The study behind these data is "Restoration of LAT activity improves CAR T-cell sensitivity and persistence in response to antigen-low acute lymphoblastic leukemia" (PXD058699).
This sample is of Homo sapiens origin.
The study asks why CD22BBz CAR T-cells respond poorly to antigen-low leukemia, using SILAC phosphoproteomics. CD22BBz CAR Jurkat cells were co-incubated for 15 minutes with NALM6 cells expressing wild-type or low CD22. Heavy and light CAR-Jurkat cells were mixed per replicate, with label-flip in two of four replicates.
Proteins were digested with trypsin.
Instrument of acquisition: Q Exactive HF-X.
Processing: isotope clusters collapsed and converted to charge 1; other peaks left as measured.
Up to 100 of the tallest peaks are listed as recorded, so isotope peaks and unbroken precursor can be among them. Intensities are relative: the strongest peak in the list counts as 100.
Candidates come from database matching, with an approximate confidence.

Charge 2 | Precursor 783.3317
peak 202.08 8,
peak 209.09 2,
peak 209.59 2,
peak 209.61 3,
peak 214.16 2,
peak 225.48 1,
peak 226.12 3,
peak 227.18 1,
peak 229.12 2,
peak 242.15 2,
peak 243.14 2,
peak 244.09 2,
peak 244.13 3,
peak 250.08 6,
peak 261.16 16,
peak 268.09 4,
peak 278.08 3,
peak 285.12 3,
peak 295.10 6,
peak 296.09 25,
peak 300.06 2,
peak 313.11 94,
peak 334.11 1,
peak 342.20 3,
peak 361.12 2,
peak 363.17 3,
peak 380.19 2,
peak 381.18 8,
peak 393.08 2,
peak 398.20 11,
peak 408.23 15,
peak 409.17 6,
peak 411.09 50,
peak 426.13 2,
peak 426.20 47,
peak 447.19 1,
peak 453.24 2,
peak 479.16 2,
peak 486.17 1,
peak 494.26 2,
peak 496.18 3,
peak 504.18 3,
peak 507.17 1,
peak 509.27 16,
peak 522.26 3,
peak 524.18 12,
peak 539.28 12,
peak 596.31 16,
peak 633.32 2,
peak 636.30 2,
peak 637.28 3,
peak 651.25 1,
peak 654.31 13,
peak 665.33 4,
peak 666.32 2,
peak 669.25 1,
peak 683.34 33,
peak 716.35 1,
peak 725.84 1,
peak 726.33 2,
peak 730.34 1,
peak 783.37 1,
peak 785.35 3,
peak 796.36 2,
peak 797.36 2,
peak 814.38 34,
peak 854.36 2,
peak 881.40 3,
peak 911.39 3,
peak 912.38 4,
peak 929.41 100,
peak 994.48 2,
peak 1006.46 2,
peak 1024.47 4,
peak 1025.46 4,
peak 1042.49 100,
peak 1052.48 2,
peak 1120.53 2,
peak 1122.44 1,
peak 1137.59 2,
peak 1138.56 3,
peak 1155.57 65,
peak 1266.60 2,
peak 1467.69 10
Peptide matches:
1) S[Phospho]DQLLDMSSTFNK, confident
Mods: phosphorylation on S1 | Calculated mass: 1564.6480 Da | Error: +0.5 ppm | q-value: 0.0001 | Protein match: Vesicle-associated membrane protein 5 (VAMP5, O95183) | Protein positions: 41-53 | Measured neutral mass: 1564.649 Da
Peak identities: 261.16 -> y2 +NK; 408.23 -> y3 +F; 509.27 -> y4 +T; 596.31 -> y5 +S; 683.34 -> y6 +S; 814.38 -> y7 +M; 929.41 -> y8 +D; 1042.49 -> y9 +L; 1155.57 -> y10 +L; 411.09 -> b3 +S[Phospho]DQ; 524.18 -> b4 +L; 243.14 -> y2-H2O; 244.13 -> y2-NH3; 665.33 -> y6-H2O; 666.32 -> y6-NH3; 796.36 -> y7-H2O; 797.36 -> y7-NH3; 911.39 -> y8-H2O; 912.38 -> y8-NH3; 1024.47 -> y9-H2O; 1025.46 -> y9-NH3; 1266.60 -> y11-NH3; 313.11 -> b3-H3PO4; 393.08 -> b3-H2O; 426.20 -> b4-H3PO4; 539.28 -> b5-H3PO4; 654.31 -> b6-H3PO4; 785.35 -> b7-H3PO4; 496.18 -> a4; 214.16 -> int QL-CO; 227.18 -> int LL; 229.12 -> int LD; 242.15 -> int QL; 244.09 -> int DQ; 334.11 -> int DMS; 342.20 -> int LLD; 363.17 -> int TFN; 447.19 -> int LDMS